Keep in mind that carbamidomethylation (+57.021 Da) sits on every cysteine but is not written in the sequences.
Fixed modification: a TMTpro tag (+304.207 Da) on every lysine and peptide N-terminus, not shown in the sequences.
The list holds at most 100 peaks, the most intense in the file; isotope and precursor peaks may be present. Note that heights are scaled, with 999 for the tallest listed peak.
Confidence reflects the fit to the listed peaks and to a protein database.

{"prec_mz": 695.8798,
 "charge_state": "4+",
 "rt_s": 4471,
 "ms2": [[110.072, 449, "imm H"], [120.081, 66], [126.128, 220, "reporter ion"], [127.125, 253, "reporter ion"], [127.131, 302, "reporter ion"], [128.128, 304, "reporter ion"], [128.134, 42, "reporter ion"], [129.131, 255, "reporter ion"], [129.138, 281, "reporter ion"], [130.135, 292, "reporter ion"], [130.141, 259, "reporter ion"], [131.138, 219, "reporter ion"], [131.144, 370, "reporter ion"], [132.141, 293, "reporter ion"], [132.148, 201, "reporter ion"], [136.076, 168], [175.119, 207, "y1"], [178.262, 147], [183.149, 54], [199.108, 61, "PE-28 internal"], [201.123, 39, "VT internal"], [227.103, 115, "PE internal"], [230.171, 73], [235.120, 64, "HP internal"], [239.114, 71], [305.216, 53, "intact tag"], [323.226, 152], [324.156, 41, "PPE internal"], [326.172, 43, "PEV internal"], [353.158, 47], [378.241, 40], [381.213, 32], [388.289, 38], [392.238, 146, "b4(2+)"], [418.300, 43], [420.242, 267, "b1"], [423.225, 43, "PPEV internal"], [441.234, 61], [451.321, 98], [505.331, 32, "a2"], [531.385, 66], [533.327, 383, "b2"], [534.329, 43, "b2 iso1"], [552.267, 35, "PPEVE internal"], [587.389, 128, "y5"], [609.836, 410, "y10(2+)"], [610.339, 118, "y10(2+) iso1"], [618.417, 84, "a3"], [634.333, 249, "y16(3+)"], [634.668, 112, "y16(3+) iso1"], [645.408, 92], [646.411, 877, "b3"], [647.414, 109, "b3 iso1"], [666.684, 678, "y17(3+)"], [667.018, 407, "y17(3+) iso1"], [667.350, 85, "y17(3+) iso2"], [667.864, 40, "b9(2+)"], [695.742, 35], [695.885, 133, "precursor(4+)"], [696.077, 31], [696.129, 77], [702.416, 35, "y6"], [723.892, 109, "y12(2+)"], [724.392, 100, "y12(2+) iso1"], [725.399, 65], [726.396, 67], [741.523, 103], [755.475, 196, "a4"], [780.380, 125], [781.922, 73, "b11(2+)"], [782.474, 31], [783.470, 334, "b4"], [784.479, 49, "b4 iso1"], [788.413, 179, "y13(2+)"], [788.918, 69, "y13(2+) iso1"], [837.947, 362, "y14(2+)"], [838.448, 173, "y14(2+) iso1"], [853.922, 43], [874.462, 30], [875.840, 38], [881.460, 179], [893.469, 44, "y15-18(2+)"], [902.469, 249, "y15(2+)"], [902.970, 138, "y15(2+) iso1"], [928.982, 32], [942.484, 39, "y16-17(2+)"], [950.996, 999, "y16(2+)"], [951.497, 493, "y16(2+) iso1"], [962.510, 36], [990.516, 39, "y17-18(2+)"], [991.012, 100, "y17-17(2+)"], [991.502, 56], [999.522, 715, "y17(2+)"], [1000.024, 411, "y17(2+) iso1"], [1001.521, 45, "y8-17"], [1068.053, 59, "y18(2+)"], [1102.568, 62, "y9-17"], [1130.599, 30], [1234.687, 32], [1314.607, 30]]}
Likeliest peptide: DILHPPEVELDVTCRDVITVR (0.99)
Chemical formula: C115[13C]7H203N31[15N]2O38S | Calculated monoisotopic mass: 2779.4863 Da | Matched intensity: 86% | Observed mass: 2779.490 Da

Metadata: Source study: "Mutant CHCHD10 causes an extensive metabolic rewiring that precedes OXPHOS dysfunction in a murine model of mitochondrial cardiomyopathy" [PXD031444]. The sample derives from Mus musculus. Sample details: material: heart. The digestion used trypsin. Spectra from Orbitrap Fusion Lumos, fragmentation method HCD.